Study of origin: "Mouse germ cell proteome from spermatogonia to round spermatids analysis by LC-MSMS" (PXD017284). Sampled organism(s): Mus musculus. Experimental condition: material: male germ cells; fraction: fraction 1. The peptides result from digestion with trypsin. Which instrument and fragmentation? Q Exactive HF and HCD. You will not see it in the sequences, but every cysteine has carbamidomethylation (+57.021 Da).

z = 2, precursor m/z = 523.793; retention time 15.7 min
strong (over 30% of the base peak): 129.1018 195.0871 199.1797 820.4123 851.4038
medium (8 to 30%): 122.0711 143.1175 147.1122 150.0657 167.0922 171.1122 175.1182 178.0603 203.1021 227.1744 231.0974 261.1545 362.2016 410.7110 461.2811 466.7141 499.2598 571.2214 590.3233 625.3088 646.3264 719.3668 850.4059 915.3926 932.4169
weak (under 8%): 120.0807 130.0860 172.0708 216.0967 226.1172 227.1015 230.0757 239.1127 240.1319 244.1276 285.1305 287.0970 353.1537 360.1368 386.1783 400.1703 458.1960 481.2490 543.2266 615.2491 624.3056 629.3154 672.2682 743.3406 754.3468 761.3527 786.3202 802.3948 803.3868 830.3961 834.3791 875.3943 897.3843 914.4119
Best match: LITEEASKR (prob. 99%)
Modified residues: none | Matched intensity: 37% | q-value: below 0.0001 | Species: Mus musculus | Observed mass: 1045.571 Da
What each peak is:
y_1 175.1182
y_4 461.2811
y_5 590.3233
y_6 719.3668
y_7 820.4123
y_7++ 410.7110
b_2 227.1744
y_7-H2O 802.3948
y_7-NH3 803.3868
a_2 199.1797
int(TEE) 360.1368